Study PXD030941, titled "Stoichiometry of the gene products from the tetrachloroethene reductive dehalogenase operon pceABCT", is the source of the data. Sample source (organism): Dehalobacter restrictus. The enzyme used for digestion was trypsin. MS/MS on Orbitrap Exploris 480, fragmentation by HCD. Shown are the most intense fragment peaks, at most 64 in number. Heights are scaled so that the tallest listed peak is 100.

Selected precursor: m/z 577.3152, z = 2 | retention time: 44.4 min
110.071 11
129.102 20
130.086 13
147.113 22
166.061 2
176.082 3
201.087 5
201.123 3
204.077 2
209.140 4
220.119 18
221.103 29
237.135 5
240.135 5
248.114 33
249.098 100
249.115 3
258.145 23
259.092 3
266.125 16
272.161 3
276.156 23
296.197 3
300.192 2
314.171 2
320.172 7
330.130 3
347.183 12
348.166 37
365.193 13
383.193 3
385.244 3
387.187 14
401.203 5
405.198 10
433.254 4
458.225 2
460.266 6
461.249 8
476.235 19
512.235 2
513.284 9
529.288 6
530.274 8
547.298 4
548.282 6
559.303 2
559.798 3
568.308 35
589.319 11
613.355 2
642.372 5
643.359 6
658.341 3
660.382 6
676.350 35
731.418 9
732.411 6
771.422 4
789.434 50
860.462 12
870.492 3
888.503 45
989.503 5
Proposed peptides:
1. QHVLSLAEEK - 99%
Modifications: none | Calculated mass: 1152.6139 Da | Share of listed intensity explained: 84% | Bond coverage: 9 of 9 | From protein: Oligopeptidase F (pepF, A0A857DHE3) | Location: 148-157 | Taxon: Dehalobacter restrictus | Stretches of unproven order: none
Fragment annotation: 110.071: imm H | 129.102: y1-H2O | 130.086: y1-NH3 | 147.113: y1 | 201.087: internal AE | 201.123: internal LS | 209.140: internal HV-CO | 237.135: internal HV | 248.114: b2-H2O | 249.098: b2-NH3 | 258.145: y2-H2O | 259.092: internal EE | 266.125: b2 | 272.161: internal SLA | 276.156: y2 | 300.192: internal VLS | 314.171: internal LAE | 330.130: internal AEE | 347.183: b3-H2O | 348.166: b3-NH3 | 365.193: b3 | 385.244: internal LSLA | 387.187: y3-H2O | 401.203: internal SLAE | 405.198: y3 | 458.225: y4-H2O | 460.266: b4-H2O | 461.249: b4-NH3 | 476.235: y4 | 513.284: y9++ | 547.298: b5-H2O | 548.282: b5-NH3 | 568.308: prec-H2O++ | 589.319: y5 | 658.341: y6-H2O | 660.382: b6-H2O | 676.350: y6 | 731.418: b7-H2O | 771.422: y7-H2O | 789.434: y7 | 860.462: b8-H2O | 870.492: y8-H2O | 888.503: y8 | 989.503: b9-H2O